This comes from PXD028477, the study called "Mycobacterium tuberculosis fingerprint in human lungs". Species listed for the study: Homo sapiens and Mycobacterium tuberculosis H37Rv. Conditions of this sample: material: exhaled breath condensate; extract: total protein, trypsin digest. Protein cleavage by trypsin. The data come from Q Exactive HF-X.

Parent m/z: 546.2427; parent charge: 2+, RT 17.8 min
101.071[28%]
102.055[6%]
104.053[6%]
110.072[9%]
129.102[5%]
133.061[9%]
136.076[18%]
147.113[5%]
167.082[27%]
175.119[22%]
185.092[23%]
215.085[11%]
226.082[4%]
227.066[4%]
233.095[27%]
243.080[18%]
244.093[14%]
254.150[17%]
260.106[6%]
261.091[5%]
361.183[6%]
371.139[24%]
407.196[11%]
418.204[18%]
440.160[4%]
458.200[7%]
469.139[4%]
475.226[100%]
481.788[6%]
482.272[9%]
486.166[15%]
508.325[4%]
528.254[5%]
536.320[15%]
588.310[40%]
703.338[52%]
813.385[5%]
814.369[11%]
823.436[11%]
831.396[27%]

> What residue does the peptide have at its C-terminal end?
R (arginine).

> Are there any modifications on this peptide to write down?
Nope.

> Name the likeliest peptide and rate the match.
1. EMQDLGGGER - secure

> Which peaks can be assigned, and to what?
y1 = 175.12, y3 = 361.18, y4 = 418.20, y5 = 475.23, y6 = 588.31, y7 = 703.34, y8 = 831.40, b2 = 261.09, y5-NH3 = 458.20, y8-H2O = 813.39, y8-NH3 = 814.37, y8-H2O 2+ = 407.20, b2-H2O = 243.08, b3-H2O = 371.14, b4-H2O = 486.17, a1 = 102.06, a2 = 233.10, int(QD) = 244.09, int(MQ) = 260.11, immonium Q = 101.07, immonium M = 104.05

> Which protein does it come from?
Desmoglein-1 (DSG1, Q02413, Homo sapiens), residues 641 to 650.